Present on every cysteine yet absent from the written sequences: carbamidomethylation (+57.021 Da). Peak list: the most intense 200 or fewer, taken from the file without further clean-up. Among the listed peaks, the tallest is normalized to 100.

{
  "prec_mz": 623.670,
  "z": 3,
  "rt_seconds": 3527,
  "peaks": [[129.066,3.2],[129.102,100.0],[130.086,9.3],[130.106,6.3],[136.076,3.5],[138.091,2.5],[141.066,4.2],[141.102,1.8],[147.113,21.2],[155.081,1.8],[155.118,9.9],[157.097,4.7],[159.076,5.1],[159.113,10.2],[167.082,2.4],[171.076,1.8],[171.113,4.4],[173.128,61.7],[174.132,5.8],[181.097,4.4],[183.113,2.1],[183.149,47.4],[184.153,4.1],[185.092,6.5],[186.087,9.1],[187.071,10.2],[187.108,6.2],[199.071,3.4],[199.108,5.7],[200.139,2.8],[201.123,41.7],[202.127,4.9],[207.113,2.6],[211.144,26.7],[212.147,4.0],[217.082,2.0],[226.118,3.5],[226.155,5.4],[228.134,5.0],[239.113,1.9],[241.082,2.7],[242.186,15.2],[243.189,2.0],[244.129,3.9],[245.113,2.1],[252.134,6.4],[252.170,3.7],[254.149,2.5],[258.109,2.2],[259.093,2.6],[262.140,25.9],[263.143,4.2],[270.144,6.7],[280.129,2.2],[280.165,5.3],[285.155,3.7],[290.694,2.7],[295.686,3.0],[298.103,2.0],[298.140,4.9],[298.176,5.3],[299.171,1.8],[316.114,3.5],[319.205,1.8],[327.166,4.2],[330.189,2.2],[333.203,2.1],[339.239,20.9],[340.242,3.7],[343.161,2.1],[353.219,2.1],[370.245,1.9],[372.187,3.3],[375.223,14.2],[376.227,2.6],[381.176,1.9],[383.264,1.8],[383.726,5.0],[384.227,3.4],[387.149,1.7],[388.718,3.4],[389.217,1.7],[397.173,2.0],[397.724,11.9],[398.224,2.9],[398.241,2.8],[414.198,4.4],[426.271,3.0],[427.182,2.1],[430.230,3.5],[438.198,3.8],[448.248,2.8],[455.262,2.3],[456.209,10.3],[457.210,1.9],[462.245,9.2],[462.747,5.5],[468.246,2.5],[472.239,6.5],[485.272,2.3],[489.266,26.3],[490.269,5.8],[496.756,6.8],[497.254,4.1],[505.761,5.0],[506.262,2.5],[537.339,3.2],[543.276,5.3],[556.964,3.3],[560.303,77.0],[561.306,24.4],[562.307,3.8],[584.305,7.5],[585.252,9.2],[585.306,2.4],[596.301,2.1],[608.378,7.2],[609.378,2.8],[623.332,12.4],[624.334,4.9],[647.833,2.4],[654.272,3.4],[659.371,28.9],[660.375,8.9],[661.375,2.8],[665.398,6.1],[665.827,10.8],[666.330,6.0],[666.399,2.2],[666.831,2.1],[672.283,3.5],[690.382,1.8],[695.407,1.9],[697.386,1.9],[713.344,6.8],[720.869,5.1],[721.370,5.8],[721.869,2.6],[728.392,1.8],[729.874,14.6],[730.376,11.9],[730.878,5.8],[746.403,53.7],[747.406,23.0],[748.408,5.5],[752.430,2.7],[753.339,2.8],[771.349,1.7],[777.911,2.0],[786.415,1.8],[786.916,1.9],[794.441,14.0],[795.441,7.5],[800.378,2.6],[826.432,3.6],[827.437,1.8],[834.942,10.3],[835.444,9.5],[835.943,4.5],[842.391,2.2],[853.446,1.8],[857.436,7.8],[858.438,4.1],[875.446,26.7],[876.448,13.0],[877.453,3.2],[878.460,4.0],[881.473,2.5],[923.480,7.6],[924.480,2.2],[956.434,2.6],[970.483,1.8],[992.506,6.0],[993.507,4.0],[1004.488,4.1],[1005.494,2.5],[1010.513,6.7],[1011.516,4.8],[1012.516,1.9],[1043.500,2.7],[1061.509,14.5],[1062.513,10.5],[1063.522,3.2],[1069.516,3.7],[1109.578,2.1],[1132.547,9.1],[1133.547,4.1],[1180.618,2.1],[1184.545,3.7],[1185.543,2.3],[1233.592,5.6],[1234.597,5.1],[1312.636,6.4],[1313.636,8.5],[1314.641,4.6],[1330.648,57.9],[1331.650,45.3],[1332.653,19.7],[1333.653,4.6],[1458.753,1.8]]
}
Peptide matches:
1) LSPLKPTAGEESVANLDK | 99%
Calculated monoisotopic mass: 1867.9891 Da
Backbone bonds with an ion: 17 of 17
Neutral mass: 1867.988 Da
Order taken from the database: none
Labelled peaks: 147.113 y1 +K, 262.140 y2 +D, 375.223 y3 +L, 489.266 y4 +N, 560.303 y5 +A, 659.371 y6 +V, 330.189 y6++, 746.403 y7 +S, 875.446 y8 +E, 1004.488 y9 +E, 1061.509 y10 +G, 1132.547 y11 +A, 1233.592 y12 +T, 1330.648 y13 +P, 665.827 y13++, 1458.753 y14 +K, 729.874 y14++, 786.415 y15++ +L, 834.942 y16++ +P, 556.964 y16+++, 878.460 y17++ +S, 201.123 b2 +LS, 298.176 b3 +P, 129.102 y1-H2O, 130.086 y1-NH3, 244.129 y2-H2O, 245.113 y2-NH3, 472.239 y4-NH3, 543.276 y5-NH3, 728.392 y7-H2O, 857.436 y8-H2O, 1043.500 y10-H2O, 1312.636 y13-H2O, 720.869 y14-H2O++, 826.432 y16-NH3++, 183.113 b2-H2O, 280.165 b3-H2O, 173.128 a2, 129.066 internal AG, 157.097 internal SP-CO, 159.076 internal GE-CO, 159.113 internal SV-CO, 167.082 internal SP-H2O, 171.113 internal VA, 181.097 internal PT-H2O, 183.149 internal PL-CO, 185.092 internal SP, 186.087 internal AN, 187.071 internal GE, 187.108 internal SV, 199.071 internal ES-H2O, 199.108 internal PT, 200.139 internal NL-CO, 211.144 internal PL, 217.082 internal ES, 226.155 internal KP, 228.134 internal NL, 241.082 internal EE-H2O, 242.186 internal LK, 252.134 internal PTA-H2O, 258.109 internal AGE, 259.093 internal EE, 270.144 internal PTA, 285.155 internal VAN, 298.103 internal GEE-H2O, 299.171 internal ANL, 316.114 internal GEE, 327.166 internal PTAG, 339.239 internal PLK, 343.161 internal NLD, 372.187 internal SVAN, 387.149 internal AGEE, 398.241 internal KPTA, 414.198 internal ANLD, 426.271 internal SPLK, 456.209 internal PTAGE, 537.339 internal PLKPT, 585.252 internal PTAGEE, 608.378 internal PLKPTA, 130.106 y1-H2O isotope, 174.132 a2 isotope, 184.153 internal PL-CO isotope, 202.127 b2 isotope, 212.147 internal PL isotope, 243.189 internal LK isotope, 263.143 y2 isotope, 340.242 internal PLK isotope, 376.227 y3 isotope, 457.210 internal PTAGE isotope, 490.269 y4 isotope, 561.306 y5 isotope, 562.307 y5 2nd isotope, 609.378 internal PLKPTA isotope, 660.375 y6 isotope, 661.375 y6 2nd isotope, 666.330 y13++ isotope, 666.831 y13++ 2nd isotope, 721.370 y14-H2O++ isotope, 721.869 y14-H2O++ 2nd isotope, 730.376 y14++ isotope, 730.878 y14++ 2nd isotope, 747.406 y7 isotope, 748.408 y7 2nd isotope, 786.916 y15++ isotope, 835.444 y16++ isotope, 835.943 y16++ 2nd isotope, 858.438 y8-H2O isotope, 876.448 y8 isotope, 877.453 y8 2nd isotope, 1005.494 y9 isotope, 1062.513 y10 isotope, 1063.522 y10 2nd isotope, 1133.547 y11 isotope, 1234.597 y12 isotope, 1313.636 y13-H2O isotope, 1314.641 y13-H2O 2nd isotope, 1331.650 y13 isotope, 1332.653 y13 2nd isotope, 1333.653 y13 3rd isotope

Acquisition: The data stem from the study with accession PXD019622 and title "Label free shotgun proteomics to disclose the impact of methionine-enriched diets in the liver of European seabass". Organism(s): Dicentrarchus labrax. Sample conditions: material: liver; time: 85 days of feeding. The protein sample was treated with trypsin for digestion. MS used: Q Exactive.